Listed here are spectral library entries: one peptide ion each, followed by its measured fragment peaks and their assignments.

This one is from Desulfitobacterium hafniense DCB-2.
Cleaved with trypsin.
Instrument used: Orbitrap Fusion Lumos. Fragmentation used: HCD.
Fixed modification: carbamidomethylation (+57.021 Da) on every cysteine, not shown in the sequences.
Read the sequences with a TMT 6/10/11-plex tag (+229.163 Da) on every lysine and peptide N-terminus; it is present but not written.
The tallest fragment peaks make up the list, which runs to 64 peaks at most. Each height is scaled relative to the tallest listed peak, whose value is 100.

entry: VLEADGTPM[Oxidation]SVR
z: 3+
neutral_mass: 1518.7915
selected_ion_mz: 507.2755
ions:
  102.056: 5  # imm(E)
  110.072: 5
  136.077: 19
  153.103: 4
  175.120: 12  # y1
  178.249: 4
  178.256: 4
  187.073: 4
  196.109: 8
  200.105: 4
  209.130: 4
  210.089: 10
  222.089: 4
  228.100: 5
  230.115: 13
  230.172: 44  # intact tag
  237.170: 22
  240.100: 6
  268.095: 11
  271.160: 10  # y5-CH4SO 2+
  277.165: 17
  301.246: 10  # a1
  303.160: 15  # y5 2+
  329.241: 24  # b1
  331.221: 4
  343.257: 11
  359.216: 24
  361.222: 11  # y3
  365.179: 4
  365.242: 5
  376.279: 46
  393.174: 5
  393.237: 17
  436.280: 7
  442.327: 27  # b2
  444.260: 19  # y4-CH4SO
  444.306: 9
  464.275: 16
  472.301: 52
  472.329: 3
  473.333: 100
  474.776: 4
  475.277: 4
  477.328: 5
  478.331: 5
  536.240: 3
  537.243: 5
  541.314: 48  # y5-CH4SO
  543.375: 7  # a3
  571.370: 46  # b3
  605.312: 20  # y5
  607.370: 12
  635.365: 59
  642.408: 14  # b4
  674.453: 4
  678.408: 4
  681.373: 6
  699.384: 5  # y7-CH4SO
  706.403: 24
  757.436: 20  # b5
  763.424: 22
  796.400: 4
  814.458: 16  # b6
  832.447: 4
Probability: 0.99

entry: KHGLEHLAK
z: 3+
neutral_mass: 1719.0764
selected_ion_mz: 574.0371
ions:
  110.072: 28  # imm(H)
  156.124: 7
  158.137: 6
  173.151: 6
  176.161: 5
  223.157: 10  # int HL-CO
  230.172: 58  # intact tag
  249.100: 5  # int EH-H2O
  251.152: 10  # int HL
  267.111: 7  # int EH
  280.222: 8
  294.220: 5  # b1 2+
  348.752: 10
  349.234: 12  # y4 2+
  362.750: 9  # b2 2+
  376.279: 36  # y1
  380.196: 5  # int LEH
  391.261: 28  # b3 2+
  433.806: 27
  437.218: 8  # int HGLE
  447.317: 100  # y2
  447.804: 21  # b4 2+
  498.328: 20
  512.326: 53  # b5 2+
  559.438: 7  # a1
  560.402: 65  # y3
  566.858: 47
  568.035: 6  # p-H2O 3+
  568.703: 10
  580.856: 48  # b6 2+
  587.434: 21  # b1
  623.399: 9
  637.399: 16  # b7 2+
  672.918: 7  # b8 2+
  673.419: 9  # b8 2+ isotope
  696.498: 6  # a2
  697.462: 33  # y4
  724.494: 9  # b2
  745.970: 6
  746.472: 6
  772.981: 6
  773.482: 8
  773.983: 10
  781.494: 24
  781.991: 54
  782.492: 75
  782.992: 82
  826.505: 14  # y5
  866.518: 7
  866.605: 8  # a4
  868.524: 7
  894.601: 9  # b4
  995.649: 7  # a5
  996.614: 8  # y7
  997.616: 10
  1003.579: 6
  1023.644: 19  # b5
  1133.675: 11  # y8
  1403.845: 6
  1404.849: 7
  1405.847: 13
  1407.846: 10
  1409.859: 8
  1411.862: 8
Probability: 0.99

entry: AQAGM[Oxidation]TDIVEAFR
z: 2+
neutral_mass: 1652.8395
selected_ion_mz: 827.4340
ions:
  120.082: 11  # imm(F)
  158.093: 9  # y1-NH3
  169.098: 8
  173.151: 6
  175.120: 32  # y1
  176.161: 5
  178.254: 27
  186.154: 8
  188.161: 9
  190.099: 6
  191.119: 7
  201.125: 5
  229.120: 6
  230.172: 81  # intact tag
  240.136: 5
  273.214: 24  # a1
  301.210: 29  # b1
  305.163: 12  # y2-NH3
  315.262: 8
  322.189: 8  # y2
  343.257: 20
  344.251: 5
  376.200: 6  # y3-NH3
  376.279: 14
  393.227: 32  # y3
  401.274: 18  # a2
  429.269: 30  # b2
  442.326: 9
  472.312: 12  # a3
  500.307: 11  # b3
  522.270: 5  # y4
  529.334: 9  # a4
  557.328: 14  # b4
  571.370: 15
  621.340: 5  # y5
  640.366: 7  # b5-CH4SO
  642.407: 11
  689.366: 6
  699.429: 23
  734.424: 57  # y6
  742.473: 10
  752.907: 5
  770.466: 21
  773.420: 9
  795.433: 100  # p-CH4SO 2+
  849.452: 45  # y7
  856.443: 62  # b7-CH4SO
  920.441: 14  # b7
  950.500: 17  # y8
  958.467: 17
  969.527: 26  # b8-CH4SO
  1033.532: 7  # b8
  1068.598: 11  # b9-CH4SO
  1090.560: 19  # y10-CH4SO
  1161.596: 23  # y11-CH4SO
  1197.637: 12  # b10-CH4SO
  1272.630: 10
  1289.656: 14  # y12-CH4SO
  1360.692: 19
  1414.705: 6
  1431.730: 25
  1432.730: 32
  1434.739: 18
  1435.739: 22
Probability: 0.99

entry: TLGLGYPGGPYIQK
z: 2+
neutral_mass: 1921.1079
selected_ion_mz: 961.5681
ions:
  136.076: 7  # imm(Y)
  155.082: 4  # int PG
  173.151: 5
  176.161: 8
  178.252: 17
  186.154: 3
  188.161: 9
  212.104: 10  # int PGG
  229.168: 3
  230.172: 81  # intact tag
  233.130: 8  # int YP-CO
  261.125: 7  # int YP
  287.194: 10
  303.225: 17  # a1
  309.158: 3  # int PGGP
  313.209: 4
  318.147: 6  # int GYP
  331.220: 51  # b1
  347.174: 5
  375.169: 4  # int GYPG
  376.278: 37  # y1
  400.279: 3
  403.237: 3
  416.310: 12  # a2
  426.294: 4  # b2-H2O
  444.227: 26
  444.305: 27  # b2
  472.222: 24  # int PGGPY
  486.327: 4  # y2-H2O
  487.311: 10  # y2-NH3
  501.327: 58  # b3
  504.338: 48  # y2
  544.822: 3  # y8 2+
  555.259: 3
  557.312: 23
  585.307: 17  # int PGGPYI
  586.416: 22  # a4
  614.412: 38  # b4
  617.423: 25  # y3
  643.438: 3  # a5
  671.433: 94  # b5
  713.366: 6
  731.376: 3
  780.486: 5  # y4
  806.503: 57  # a6
  834.498: 63  # b6
  859.472: 4
  877.540: 25  # y5
  930.510: 9
  934.563: 19  # y6
  988.573: 12  # b8
  991.583: 15  # y7
  1045.594: 19  # b9
  1071.614: 4  # y8-NH3
  1088.637: 100  # y8
  1251.701: 6  # y9
  1277.715: 7  # a11
  1305.711: 6  # b11
  1308.721: 15  # y10
  1418.798: 5  # b12
  1478.828: 5  # y12
  1591.912: 3  # y13
  1763.995: 3
  1765.000: 5
Probability: 0.99

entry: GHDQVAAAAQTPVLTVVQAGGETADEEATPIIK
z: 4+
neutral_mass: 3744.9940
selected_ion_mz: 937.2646
ions:
  169.135: 18  # int PV-CO
  173.094: 5  # int TA
  178.252: 26
  183.151: 17  # int PI-CO
  187.073: 8  # int GE
  197.130: 25  # int PV
  201.125: 5  # int TV
  211.146: 6  # int PI
  212.105: 5  # int QT-H2O
  213.089: 10
  230.115: 5  # int QT
  230.172: 39  # intact tag
  244.095: 6  # int DQ
  245.079: 5  # int DE
  270.111: 5
  296.199: 10
  298.178: 5  # int TPV
  310.215: 13  # int PVL
  334.175: 27  # b4 2+
  350.255: 8  # y4 2+
  369.712: 10
  374.122: 5  # int DEE
  376.279: 54  # y1
  383.710: 30  # b5 2+
  386.263: 7
  393.253: 22
  411.264: 9  # int TPVL
  419.228: 46  # b6 2+
  420.740: 5
  424.255: 5  # b2
  454.747: 42  # b7 2+
  459.317: 18
  489.364: 59  # y2
  490.266: 30  # b8 2+
  492.322: 6
  494.301: 5
  510.332: 5  # int PVLTV
  525.785: 14  # b9 2+
  539.282: 25  # b3
  589.814: 13  # b10 2+
  602.449: 14  # y3
  631.333: 8  # b11-H2O 2+
  631.833: 8  # b11-H2O 2+ isotope
  640.339: 14  # b11 2+
  667.342: 19  # b4
  699.503: 100  # y4
  738.413: 9  # a5
  766.412: 27  # b5
  791.490: 6
  800.551: 22  # y5
  837.450: 22  # b6
  853.579: 6  # y6-H2O
  871.589: 11  # y6
  908.486: 29  # b7
  979.524: 35  # b8
  987.501: 5
  1000.629: 5  # y7
  1050.561: 33  # b9
  1067.584: 5
  1112.670: 4
  1178.621: 21  # b10
  1244.704: 5  # y9
  1261.658: 15  # b11-H2O
  1279.668: 20  # b11
Probability: 0.99

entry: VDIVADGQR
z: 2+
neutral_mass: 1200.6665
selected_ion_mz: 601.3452
ions:
  110.072: 5
  116.072: 5
  136.077: 11
  158.094: 10  # y1-NH3
  173.151: 3
  175.120: 38  # y1
  178.248: 4
  178.255: 13
  186.089: 6  # int GQ
  186.154: 4
  188.161: 7
  199.109: 4
  201.125: 6  # int DI-CO
  226.121: 3
  227.105: 6
  229.120: 4  # int DI
  229.169: 7
  230.172: 69  # intact tag
  269.126: 6
  286.142: 4  # int VAD
  286.153: 4  # y2-NH3
  301.246: 16  # a1
  325.165: 7
  326.149: 12
  328.190: 4  # int DIV
  329.241: 13  # b1
  343.175: 6  # y3-NH3
  360.202: 100  # y3
  376.279: 11
  379.212: 6
  393.236: 3
  444.270: 51  # b2
  457.283: 7
  463.311: 5
  473.333: 4
  475.230: 4  # y4
  502.329: 4
  521.296: 9
  529.359: 5  # a3
  543.375: 4
  546.268: 5  # y5
  557.355: 29  # b3
  558.350: 8
  578.339: 6
  591.293: 6
  608.332: 4
  630.334: 5
  645.337: 6  # y6
  656.423: 27  # b4
  701.372: 9
  727.461: 14  # b5
  738.383: 4
  758.421: 24  # y7
  772.409: 6
  842.488: 35  # b6
  873.448: 15  # y8
  899.510: 6  # b7
  955.490: 9
  972.517: 5
  1026.528: 4
  1043.555: 19
  1044.555: 25
  1046.564: 13
  1047.563: 18
Probability: 0.99